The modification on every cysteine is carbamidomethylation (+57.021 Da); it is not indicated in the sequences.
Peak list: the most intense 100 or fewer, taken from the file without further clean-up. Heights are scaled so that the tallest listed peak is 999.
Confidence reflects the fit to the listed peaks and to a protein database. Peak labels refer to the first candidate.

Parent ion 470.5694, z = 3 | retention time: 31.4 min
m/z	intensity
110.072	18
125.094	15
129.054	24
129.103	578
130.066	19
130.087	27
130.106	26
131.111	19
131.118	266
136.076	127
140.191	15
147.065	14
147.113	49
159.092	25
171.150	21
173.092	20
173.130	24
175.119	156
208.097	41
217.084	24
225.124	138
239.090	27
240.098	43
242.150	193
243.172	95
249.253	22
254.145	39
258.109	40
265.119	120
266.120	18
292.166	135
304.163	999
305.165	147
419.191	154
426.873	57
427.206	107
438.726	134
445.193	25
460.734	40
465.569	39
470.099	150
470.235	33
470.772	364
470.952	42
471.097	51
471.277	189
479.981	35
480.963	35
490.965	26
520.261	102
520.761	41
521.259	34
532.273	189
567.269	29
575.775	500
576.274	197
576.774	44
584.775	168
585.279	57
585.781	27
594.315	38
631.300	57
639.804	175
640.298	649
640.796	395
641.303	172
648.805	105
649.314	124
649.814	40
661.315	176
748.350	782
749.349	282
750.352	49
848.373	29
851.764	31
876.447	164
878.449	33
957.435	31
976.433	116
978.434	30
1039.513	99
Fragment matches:
  175.119 y(1) +R
  304.163 y(2) +E
  419.191 y(3) +D
  532.273 y(4) +L
  661.315 y(5) +E
  748.350 y(6) +S
  876.447 y(7) +K
  438.726 y(7)^2
  1039.513 y(8) +Y
  520.261 y(8)^2
  584.775 y(9)^2 +E
  648.805 y(10)^2 +Q
  242.150 b(2) +LQ
  575.775 y(9)-18^2
  639.804 y(10)-18^2
  640.298 y(10)-17^2
  225.124 b(2)-17
  217.084 internal SE
  240.098 internal QE-18
  258.109 internal QE
  292.166 internal YK
  445.193 internal SELD
  136.076 imm(Y)
  305.165 y(2) 13C
  520.761 y(8)^2 13C
  521.259 y(8)^2 13C2
  576.274 y(9)-18^2 13C
  576.774 y(9)-18^2 13C2
  585.279 y(9)^2 13C
  585.781 y(9)^2 13C2
  640.796 y(10)-17^2 13C
  641.303 y(10)-17^2 13C2
  749.349 y(6) 13C
  750.352 y(6) 13C2
Interpretation: LQEYKSELDER, probability 99%
Calculated monoisotopic mass: 1408.6834 Da | Precursor error: +2.1 ppm | Matched intensity: 67% | Residues the ladder does not order: none

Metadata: Sample organism: Homo sapiens. Protease for the digest: trypsin. Fragmented using HCD.